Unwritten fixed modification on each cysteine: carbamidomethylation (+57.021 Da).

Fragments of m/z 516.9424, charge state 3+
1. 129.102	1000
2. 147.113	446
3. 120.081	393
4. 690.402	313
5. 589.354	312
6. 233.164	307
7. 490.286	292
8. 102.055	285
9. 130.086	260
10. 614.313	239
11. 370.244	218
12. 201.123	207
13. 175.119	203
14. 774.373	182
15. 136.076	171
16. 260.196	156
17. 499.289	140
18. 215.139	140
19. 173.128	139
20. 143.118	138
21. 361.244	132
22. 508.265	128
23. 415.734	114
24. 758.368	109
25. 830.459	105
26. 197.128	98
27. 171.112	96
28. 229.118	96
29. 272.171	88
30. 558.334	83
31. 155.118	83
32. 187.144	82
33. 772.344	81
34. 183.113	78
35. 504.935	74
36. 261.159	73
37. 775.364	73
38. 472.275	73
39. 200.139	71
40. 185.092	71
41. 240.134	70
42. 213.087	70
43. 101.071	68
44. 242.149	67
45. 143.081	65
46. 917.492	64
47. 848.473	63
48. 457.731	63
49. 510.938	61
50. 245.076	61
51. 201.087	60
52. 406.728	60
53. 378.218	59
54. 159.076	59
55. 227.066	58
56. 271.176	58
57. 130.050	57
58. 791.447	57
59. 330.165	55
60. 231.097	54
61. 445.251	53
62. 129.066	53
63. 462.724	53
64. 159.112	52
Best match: KAAVEDSGTTVETIK
ID confidence: 0.99
Other candidates: none in contention
Matched intensity: 54%
Bonds covered: 13 of 14
Protein: E3 ubiquitin-protein ligase BRE1A (RNF20, Q5VTR2)
Position in protein: 22-36
Precursor neutral mass: 1547.805 Da
Residues the ladder does not order: K1-A2
Matched peaks: {"147.113": "y1", "260.196": "y2", "361.244": "y3", "490.286": "y4", "589.354": "y5", "690.402": "y6", "791.447": "y7", "848.473": "y8", "200.139": "b2", "271.176": "b3", "370.244": "b4", "499.289": "b5", "614.313": "b6", "758.368": "b8", "129.102": "y1-H2O", "130.086": "y1-NH3", "472.275": "y4-H2O", "830.459": "y8-H2O", "415.734": "y8-H2O^2", "917.492": "y9-H2O", "183.113": "b2-NH3", "510.938": "prec-H2O^3", "242.149": "internal AAV", "330.165": "internal TVE", "102.055": "Imm-E"}

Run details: Taxonomy: Homo sapiens. The proteins had been digested by trypsin. Precursor fragmentation: HCD.